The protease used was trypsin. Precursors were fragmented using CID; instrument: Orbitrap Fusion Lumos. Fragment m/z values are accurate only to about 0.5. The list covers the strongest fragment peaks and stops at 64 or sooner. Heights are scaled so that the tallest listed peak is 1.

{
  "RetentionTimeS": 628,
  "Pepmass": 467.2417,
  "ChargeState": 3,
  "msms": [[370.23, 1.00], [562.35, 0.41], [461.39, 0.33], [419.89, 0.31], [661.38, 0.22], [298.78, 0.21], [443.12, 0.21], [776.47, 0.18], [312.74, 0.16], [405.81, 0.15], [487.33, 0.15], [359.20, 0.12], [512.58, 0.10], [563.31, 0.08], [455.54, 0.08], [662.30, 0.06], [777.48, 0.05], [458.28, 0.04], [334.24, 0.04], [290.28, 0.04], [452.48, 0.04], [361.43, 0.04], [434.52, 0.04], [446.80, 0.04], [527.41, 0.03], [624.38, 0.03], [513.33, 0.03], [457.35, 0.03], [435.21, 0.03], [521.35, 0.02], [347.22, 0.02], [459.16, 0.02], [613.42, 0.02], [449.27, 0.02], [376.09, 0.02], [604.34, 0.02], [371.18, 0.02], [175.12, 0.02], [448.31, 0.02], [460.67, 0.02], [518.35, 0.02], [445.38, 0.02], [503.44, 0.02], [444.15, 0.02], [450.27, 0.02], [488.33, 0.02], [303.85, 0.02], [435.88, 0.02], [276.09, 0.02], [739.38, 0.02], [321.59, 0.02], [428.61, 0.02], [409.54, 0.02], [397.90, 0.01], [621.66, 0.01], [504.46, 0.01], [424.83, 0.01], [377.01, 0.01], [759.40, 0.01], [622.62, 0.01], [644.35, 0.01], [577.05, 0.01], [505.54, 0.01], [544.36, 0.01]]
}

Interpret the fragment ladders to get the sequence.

Charge 3+ and m/z 467.2417 put the neutral mass of the precursor at 1398.703 Da.

Reading the y ions from the C-terminus, with water plus a proton (19.018) as the start:
y1 175.12: +156.10 = R
y3 347.22: +172.10 = a gap that fits A + T, or D + G (order open)
y5 562.35: +215.13 = a gap that fits N + T, or Q + S (order open)
y6 661.38: +99.03 = V
y7 776.47: +115.09 = D
Delta (MH+ - last y): 623.24 = an unread stretch

b series read N-terminus first; origin at a proton (1.007):
b1 359.20: +358.19 = E with the terminal +229.16
b2 487.33: +128.13 = Q
b3 624.38: +137.05 = H

From these steps alone: [+229.1629]-EQHDV[215.13][172.10]R.

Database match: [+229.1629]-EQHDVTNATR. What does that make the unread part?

TN accounts for the 215.13 gap (calc. 215.091).
AT accounts for the 172.10 gap (calc. 172.085).
Total: 1398.705 Da calculated, 1398.703 Da from the precursor.

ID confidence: 0.99
Fragment assignments: y_1 +R 175.12; y_3 +AT 347.22; y_5 +TN 562.35; y_6 +V 661.38; y_7 +D 776.47; y_8 2+ +H 457.35; y_9 2+ +Q 521.35; b_1 +[+229.1629]-E 359.20; b_2 +Q 487.33; b_3 +H 624.38; b_3 2+ 312.74; b_4 2+ +D 370.23; b_5 2+ +V 419.89; b_7 2+ +TN 527.41; b_9 2+ +AT 613.42; b_2 iso1 488.33; y_5 iso1 563.31; y_6 iso1 662.30; y_7 iso1 777.48